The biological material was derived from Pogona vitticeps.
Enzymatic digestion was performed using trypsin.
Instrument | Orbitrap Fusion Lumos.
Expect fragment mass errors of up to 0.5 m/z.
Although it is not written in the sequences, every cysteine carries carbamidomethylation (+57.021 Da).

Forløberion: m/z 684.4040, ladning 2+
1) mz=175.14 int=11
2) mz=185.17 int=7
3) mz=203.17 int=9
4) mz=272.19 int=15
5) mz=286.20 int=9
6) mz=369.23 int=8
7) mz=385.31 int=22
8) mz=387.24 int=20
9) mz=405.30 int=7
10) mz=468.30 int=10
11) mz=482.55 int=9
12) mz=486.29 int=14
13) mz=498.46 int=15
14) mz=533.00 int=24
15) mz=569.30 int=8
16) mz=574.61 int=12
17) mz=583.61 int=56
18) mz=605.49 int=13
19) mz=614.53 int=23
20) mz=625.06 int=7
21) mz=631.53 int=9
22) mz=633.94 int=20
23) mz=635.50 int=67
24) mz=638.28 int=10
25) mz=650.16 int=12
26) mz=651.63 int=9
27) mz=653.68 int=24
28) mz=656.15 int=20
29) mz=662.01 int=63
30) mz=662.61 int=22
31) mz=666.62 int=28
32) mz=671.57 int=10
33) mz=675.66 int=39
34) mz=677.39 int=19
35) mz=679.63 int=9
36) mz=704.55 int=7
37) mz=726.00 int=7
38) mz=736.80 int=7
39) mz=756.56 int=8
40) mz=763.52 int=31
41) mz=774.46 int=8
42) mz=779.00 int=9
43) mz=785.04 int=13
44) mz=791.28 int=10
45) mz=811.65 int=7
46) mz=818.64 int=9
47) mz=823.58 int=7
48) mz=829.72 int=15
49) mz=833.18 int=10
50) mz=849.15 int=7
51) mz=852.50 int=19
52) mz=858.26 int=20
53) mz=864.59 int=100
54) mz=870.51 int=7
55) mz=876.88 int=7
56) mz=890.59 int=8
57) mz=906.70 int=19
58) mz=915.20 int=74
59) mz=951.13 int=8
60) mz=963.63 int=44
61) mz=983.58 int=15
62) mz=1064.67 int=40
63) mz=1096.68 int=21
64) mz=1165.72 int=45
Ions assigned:
  272.19 y2 +PR
  385.31 y3 +L
  498.46 y4 +I
  635.50 y5 +H
  763.52 y6 +K
  864.59 y7 +T
  963.63 y8 +V
  482.55 y8(2+)
  1064.67 y9 +T
  533.00 y9(2+)
  1165.72 y10 +T
  583.61 y10(2+)
  633.94 y11(2+) +T
  203.17 b2 +TT
  405.30 b4 +TT
  870.51 b8
  983.58 b9 +I
  1096.68 b10 +L
  625.06 y11-18(2+)
  185.17 b2-18
  286.20 b3-18
  387.24 b4-18
  486.29 b5-18
  852.50 b8-18
  175.14 y1 or a2
  675.66 precursor-18(2+)
Match: TTTTVTKHILPR
Match confidence: 99%
Runners-up: none
Calculated mass: 1366.7932 Da | Backbone bonds with an ion: 10 of 11 | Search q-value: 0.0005 | Protein match: LIM domain-binding protein 3 isoform X1 (LDB3, A0A6J0ULN4) | Organism: Pogona vitticeps | Neutral mass: 1366.793 Da | Order taken from the database: P11-R12